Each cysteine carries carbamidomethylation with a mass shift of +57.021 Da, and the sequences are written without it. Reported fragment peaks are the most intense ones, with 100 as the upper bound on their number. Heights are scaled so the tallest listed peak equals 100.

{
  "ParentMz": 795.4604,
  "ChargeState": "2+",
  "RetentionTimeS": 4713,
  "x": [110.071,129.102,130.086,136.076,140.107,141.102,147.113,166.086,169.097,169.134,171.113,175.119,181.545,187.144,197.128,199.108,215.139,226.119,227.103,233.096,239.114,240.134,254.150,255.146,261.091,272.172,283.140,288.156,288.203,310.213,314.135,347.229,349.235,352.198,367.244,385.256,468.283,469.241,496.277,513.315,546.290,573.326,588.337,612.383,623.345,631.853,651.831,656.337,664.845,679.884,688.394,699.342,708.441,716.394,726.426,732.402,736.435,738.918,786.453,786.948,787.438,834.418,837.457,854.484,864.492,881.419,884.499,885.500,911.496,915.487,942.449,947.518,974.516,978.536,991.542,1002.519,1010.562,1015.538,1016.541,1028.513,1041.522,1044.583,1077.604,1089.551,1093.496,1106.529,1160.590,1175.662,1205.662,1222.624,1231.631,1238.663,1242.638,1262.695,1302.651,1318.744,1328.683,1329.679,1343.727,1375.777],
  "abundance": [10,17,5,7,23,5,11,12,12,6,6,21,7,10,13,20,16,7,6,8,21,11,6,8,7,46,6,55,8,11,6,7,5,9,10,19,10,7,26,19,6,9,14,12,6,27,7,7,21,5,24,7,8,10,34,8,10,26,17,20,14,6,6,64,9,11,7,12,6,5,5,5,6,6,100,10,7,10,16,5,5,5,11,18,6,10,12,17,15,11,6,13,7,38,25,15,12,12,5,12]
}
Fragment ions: 175.12 [y1+ +R] | 272.17 [y2+ +P] | 385.26 [y3+ +L] | 513.32 [y4+ +Q] | 612.38 [y5+ +V] | 726.43 [y6+ +N] | 854.48 [y7+ +Q] | 991.54 [y8+ +H] | 496.28 [y8++] | 1175.66 [y9+ +K(+56.03)] | 588.34 [y9++] | 1262.70 [y10+ +S] | 631.85 [y10++] | 1375.78 [y11+ +L] | 688.39 [y11++] | 738.92 [y12++ +T] | 215.14 [b2+ +IT] | 736.44 [b6+] | 864.49 [b7+ +Q] | 978.54 [b8+ +N] | 1077.60 [b9+ +V] | 1205.66 [b10+ +Q] | 1318.74 [b11+ +L] | 255.15 [y2-NH3+] | 367.24 [y3-H2O+] | 837.46 [y7-NH3+] | 974.52 [y8-NH3+] | 623.35 [y10-NH3++] | 679.88 [y11-NH3++] | 197.13 [b2-H2O+] | 310.21 [b3-H2O+] | 187.14 [a2+] | 708.44 [a6+] | 786.45 [precursor-H2O++] | 786.95 [precursor-NH3++] | 110.07 [imm. H]
Best candidate: ITLSK(+56.03)HQNVQLPR
Confidence in the match: 0.90
Mods: propionylation on K5; Elemental formula: C70H120N22O20; Mass error: +0.8 ppm; Protein match: Polypyrimidine tract-binding protein 1 (PTBP1, P26599); Location: 432-444; Protein's organism: Homo sapiens

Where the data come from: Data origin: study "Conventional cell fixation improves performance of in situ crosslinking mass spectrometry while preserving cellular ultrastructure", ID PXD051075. The study's record names Escherichia coli and Homo sapiens. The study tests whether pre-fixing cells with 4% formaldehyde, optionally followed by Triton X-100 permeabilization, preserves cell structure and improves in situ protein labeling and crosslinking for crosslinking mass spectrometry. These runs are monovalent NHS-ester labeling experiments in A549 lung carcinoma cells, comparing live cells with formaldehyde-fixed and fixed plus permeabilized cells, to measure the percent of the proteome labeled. Sample conditions: strain: A549; material: cells; treatment: 4% formaldehyde fixation; dose: 1 mM labeling reagent; time: 30 min labeling; medium: Ham's F-12K with 10% FBS. The sample was digested using trypsin. Acquisition details: instrument Orbitrap Eclipse, fragmentation HCD.